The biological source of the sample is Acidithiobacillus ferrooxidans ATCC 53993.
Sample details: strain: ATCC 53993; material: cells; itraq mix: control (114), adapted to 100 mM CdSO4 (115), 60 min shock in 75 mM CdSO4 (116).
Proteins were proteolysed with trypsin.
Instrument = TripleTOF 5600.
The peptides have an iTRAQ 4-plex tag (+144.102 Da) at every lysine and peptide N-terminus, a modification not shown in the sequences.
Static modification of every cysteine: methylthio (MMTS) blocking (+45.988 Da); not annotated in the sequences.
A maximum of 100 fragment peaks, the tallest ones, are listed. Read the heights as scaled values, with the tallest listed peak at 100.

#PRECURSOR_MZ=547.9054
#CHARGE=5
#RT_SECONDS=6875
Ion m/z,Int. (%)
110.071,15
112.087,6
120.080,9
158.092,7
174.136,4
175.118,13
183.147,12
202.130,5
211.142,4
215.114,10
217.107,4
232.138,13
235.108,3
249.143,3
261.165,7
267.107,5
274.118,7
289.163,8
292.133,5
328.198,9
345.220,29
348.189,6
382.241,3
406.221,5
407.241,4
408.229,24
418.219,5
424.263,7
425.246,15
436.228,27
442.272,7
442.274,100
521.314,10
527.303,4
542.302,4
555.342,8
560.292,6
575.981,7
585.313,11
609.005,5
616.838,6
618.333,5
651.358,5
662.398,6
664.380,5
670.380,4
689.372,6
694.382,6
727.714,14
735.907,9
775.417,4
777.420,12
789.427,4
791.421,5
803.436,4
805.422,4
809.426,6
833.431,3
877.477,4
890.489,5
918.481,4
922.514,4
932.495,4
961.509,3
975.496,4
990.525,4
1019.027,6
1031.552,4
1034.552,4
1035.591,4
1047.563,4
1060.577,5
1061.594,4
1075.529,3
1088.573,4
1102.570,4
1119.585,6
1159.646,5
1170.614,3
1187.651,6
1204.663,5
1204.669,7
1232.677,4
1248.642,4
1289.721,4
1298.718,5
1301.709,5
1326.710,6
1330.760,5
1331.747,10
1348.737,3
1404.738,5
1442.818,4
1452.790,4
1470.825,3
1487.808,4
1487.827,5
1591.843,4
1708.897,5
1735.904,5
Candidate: GSFLIDREGIVRHEVVNDLPLGR
Est. probability: 0.99
Lower-ranked matches: none close
Modifications: only the fixed ones
Formula: C118[13C]3H199N36[15N]O35
Precursor error: -3.4 ppm
Explained intensity: 69%
Bonds covered: 19 of 22
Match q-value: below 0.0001
Protein: Thioredoxin peroxidase (DN052_02080, A0A2W1KHJ0)
Residues: 127-149
Organism: Acidithiobacillus ferrooxidans
Peak assignments: H immonium (110.071); R-NH3 immonium (112.087); F immonium (120.080); y1-NH3 (158.092); a1 (174.136); y1 (175.118); int LP-CO (183.147); b1 (202.130); int LP (211.142); y2-NH3 (215.114); y2 (232.138); int SF (235.108); a2 (261.165); int HE (267.107); b2 (289.163); y3-NH3 (328.198); y3 (345.220); int SFL (348.189); a3 (408.229); b3-H2O (418.219); y4-H2O (424.263); y4-NH3 (425.246); b3 (436.228); y4 (442.274); b13+++ (542.302); b9++ (560.292); b14+++ (585.313); b10++ (616.838); b15+++ (618.333); b16+++ (651.358); b5 (662.398); y6 (670.380); b17+++ (689.372); y12-NH3++ (694.382); b18+++ (727.714); b12-NH3++ (735.907); b6 (777.420); b14++ (877.477); b15-NH3++ (918.481); b9-NH3 (1102.570); b9 (1119.585); b20-NH3++ (1187.651); a10 (1204.669); b10 (1232.677); y11 (1248.642); b11 (1331.747); y12 (1404.738); b12-NH3 (1470.825); b12 (1487.827); b14-H2O (1735.904)